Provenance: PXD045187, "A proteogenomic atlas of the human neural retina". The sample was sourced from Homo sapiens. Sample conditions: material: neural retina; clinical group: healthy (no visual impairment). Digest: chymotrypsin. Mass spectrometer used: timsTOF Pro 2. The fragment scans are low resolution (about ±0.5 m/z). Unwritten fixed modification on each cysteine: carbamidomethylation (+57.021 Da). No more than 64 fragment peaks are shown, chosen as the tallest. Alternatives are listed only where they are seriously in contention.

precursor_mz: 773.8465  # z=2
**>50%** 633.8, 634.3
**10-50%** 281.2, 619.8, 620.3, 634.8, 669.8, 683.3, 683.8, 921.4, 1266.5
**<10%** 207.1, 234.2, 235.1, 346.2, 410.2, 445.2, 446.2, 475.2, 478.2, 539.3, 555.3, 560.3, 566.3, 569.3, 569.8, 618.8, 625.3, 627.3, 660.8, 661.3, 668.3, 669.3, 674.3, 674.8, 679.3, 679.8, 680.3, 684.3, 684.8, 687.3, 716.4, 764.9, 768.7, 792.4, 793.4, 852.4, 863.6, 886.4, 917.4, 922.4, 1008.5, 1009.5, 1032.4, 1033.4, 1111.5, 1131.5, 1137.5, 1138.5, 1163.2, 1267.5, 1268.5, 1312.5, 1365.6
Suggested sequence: SFDSNKIESEEVY (high)
Modified residues: none; Formula: C67H99N15O27; Monoisotopic mass: 1545.6835 Da; Precursor error: -3.3 ppm; Matched intensity: 46%; Backbone bonds with an ion: 8 of 12; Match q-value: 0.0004; Source protein: Interphotoreceptor matrix proteoglycan 1 (IMPG1, Q17R60); Residues: 324-336; Protein's organism: Homo sapiens; Precursor neutral mass: 1545.678 Da
Peak annotations: 207.1: a2, 235.1: b2, 281.2: y2, 410.2: y3, 539.3: y4, 633.8: b11++, 661.3: b6-H2O, 679.3: b6, 683.3: b12++, 764.9: parent-H2O++, 792.4: b7, 793.4: b7 13C, 921.4: b8, 922.4: b8 13C, 1008.5: b9, 1009.5: b9 13C, 1137.5: b10, 1266.5: b11, 1267.5: b11 13C, 1312.5: y11, 1365.6: b12